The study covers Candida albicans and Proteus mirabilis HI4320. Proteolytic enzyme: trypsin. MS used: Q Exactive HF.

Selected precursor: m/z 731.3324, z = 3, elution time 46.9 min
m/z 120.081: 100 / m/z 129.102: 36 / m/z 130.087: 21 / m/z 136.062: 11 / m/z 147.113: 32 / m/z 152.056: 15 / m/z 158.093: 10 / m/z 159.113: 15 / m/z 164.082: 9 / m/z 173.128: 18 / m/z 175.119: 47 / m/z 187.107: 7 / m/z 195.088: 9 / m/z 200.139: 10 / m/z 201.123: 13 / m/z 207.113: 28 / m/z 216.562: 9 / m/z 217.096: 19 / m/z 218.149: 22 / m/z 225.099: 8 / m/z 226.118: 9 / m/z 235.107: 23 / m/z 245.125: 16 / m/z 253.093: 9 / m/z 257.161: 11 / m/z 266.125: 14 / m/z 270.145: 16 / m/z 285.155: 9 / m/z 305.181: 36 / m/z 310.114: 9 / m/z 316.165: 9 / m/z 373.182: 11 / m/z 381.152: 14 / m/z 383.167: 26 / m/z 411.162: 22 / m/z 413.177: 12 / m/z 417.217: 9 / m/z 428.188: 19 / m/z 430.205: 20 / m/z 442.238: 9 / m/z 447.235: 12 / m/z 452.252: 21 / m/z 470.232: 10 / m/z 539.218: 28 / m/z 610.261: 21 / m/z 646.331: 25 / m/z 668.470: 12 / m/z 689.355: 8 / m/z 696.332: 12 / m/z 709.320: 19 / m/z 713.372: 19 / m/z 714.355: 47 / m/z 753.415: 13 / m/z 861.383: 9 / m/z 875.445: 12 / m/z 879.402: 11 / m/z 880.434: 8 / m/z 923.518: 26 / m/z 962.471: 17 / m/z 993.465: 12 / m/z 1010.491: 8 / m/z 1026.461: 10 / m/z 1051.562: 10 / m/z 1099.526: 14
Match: FSVTVN(deam)GHADHSGATPM(ox)YQR
Match probability: 40%
Alternative assignments: none of these (60%)
Neutral mass: 2190.975 Da
Labelled peaks:
- y1, 175.119
- y9, 1026.461
- y16++, 879.402
- b2, 235.107
- y1-NH3, 158.093
- y5-CH4SO, 646.331
- y9-CH4SO, 962.471
- y10-CH4SO, 1099.526
- b2-H2O, 217.096
- b3-H2O, 316.165
- b4-H2O, 417.217
- a2, 207.113
- int. GHA, 266.125
- int. ATP, 270.145
- int. N(deam)GH, 310.114
- int. N(deam)GHA, 381.152
- int. ADHS, 411.162
- Imm-F, 120.081